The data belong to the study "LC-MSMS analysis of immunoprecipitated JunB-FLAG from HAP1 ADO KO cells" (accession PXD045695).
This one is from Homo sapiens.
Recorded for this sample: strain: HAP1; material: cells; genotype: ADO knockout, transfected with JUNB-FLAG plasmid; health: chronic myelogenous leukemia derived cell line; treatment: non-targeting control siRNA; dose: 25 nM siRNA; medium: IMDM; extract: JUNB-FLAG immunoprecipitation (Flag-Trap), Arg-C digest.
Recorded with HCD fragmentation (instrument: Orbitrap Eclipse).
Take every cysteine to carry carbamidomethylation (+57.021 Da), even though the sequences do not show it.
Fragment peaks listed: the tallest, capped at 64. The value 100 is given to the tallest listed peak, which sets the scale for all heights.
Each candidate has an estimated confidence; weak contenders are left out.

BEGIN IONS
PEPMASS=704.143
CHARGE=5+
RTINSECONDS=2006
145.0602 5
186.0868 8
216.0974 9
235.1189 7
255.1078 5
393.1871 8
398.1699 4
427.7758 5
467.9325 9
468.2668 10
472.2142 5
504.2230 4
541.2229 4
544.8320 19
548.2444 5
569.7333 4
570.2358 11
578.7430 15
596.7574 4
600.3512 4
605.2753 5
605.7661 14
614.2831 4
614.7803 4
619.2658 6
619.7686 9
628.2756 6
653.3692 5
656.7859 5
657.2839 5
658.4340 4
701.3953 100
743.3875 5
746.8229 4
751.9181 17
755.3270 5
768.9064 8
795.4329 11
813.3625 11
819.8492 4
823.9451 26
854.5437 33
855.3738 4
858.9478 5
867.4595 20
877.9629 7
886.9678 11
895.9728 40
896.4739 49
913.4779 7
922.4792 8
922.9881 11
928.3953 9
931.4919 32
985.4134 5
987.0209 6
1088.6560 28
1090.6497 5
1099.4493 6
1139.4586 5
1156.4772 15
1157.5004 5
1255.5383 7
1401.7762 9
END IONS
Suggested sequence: GSGFGHNGVDGNGVGQSQAGSGSTPSEPHPVLEKLR
Match confidence: high
Alternatives: none in contention
Formula: C147H230N48O53
Intensity explained: 82%
Bonds covered: 17 of 35
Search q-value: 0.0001
Source protein: YTH domain-containing family protein 2 (YTHDF2, Q9Y5A9)
Precursor neutral mass: 3515.679 Da
Residues whose order the peaks leave open: G1-S2, G3-V9, Q16-Q18, P25-E27, P28-H29, P30-R36
Identified fragments:
| m/z | ion |
|---|---|
| 854.5437 | y7 |
| 427.7758 | y7^2 |
| 1088.6560 | y9 +PH |
| 544.8320 | y9^2 |
| 1401.7762 | y12 +PSE |
| 701.3953 | y12^2 |
| 467.9325 | y12^3 |
| 751.9181 | y13^2 +T |
| 795.4329 | y14^2 +S |
| 823.9451 | y15^2 +G |
| 867.4595 | y16^2 +S |
| 895.9728 | y17^2 +G |
| 931.4919 | y18^2 +A |
| 145.0602 | b2 +GS |
| 813.3625 | b9 |
| 928.3953 | b10 +D |
| 985.4134 | b11 +G |
| 1099.4493 | b12 +N |
| 1156.4772 | b13 +G |
| 578.7430 | b13^2 |
| 1255.5383 | b14 +V |
| 628.2756 | b14^2 |
| 656.7859 | b15^2 +G |
| 600.3512 | y10-H2O^2 |
| 858.9478 | y16-NH3^2 |
| 886.9678 | y17-H2O^2 |
| 922.4792 | y18-H2O^2 |
| 541.2229 | b12-H2O^2 |
| 1139.4586 | b13-NH3 |
| 569.7333 | b13-H2O^2 |
| 619.2658 | b14-H2O^2 |
| 755.3270 | b17-H2O^2 |
| 819.8492 | b18-NH3^2 |
| 855.3738 | b19-NH3^2 |
| 186.0868 | internal-GQ |
| 216.0974 | internal-QS |
| 235.1189 | internal-PH |
| 548.2444 | internal-PSEPH |
| 468.2668 | y12^3+i |
| 657.2839 | b15^2+i |
| 896.4739 | y17^2+i |
| 922.9881 | y18-H2O^2+i |